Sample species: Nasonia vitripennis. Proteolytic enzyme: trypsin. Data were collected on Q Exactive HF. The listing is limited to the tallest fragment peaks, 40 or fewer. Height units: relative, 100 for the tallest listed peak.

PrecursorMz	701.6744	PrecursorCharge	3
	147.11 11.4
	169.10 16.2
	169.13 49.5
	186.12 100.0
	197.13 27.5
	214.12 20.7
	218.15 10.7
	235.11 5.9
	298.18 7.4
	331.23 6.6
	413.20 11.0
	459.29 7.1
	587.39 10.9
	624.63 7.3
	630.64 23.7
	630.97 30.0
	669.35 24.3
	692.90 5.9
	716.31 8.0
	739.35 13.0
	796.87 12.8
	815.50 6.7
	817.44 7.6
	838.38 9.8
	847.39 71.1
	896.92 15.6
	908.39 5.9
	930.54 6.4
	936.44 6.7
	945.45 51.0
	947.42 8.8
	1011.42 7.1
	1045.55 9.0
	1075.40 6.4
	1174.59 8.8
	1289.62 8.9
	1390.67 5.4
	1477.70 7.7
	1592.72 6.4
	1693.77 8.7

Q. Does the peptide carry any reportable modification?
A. Negative.

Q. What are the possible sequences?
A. NVPVTDSTDEDDIDKQLAK
Confidence: almost certain, 99%
Other contenders: nothing close

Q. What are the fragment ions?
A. {"147.11": "y1 +K", "218.15": "y2 +A", "331.23": "y3 +L", "459.29": "y4 +Q", "587.39": "y5 +K", "815.50": "y7 +ID", "1045.55": "y9 +DD", "1174.59": "y10 +E", "1289.62": "y11 +D", "1390.67": "y12 +T", "1477.70": "y13 +S", "739.35": "y13++", "1592.72": "y14 +D", "796.87": "y14++", "1693.77": "y15 +T", "847.39": "y15++", "896.92": "y16++ +V", "945.45": "y17++ +P", "630.64": "y17+++", "214.12": "b2 +NV", "838.38": "y15-H2O++", "936.44": "y17-H2O++", "186.12": "a2", "169.13": "int(VP-CO)", "197.13": "int(VP)", "298.18": "int(PVT)", "413.20": "int(PVTD)", "630.97": "y17+++ M+1"}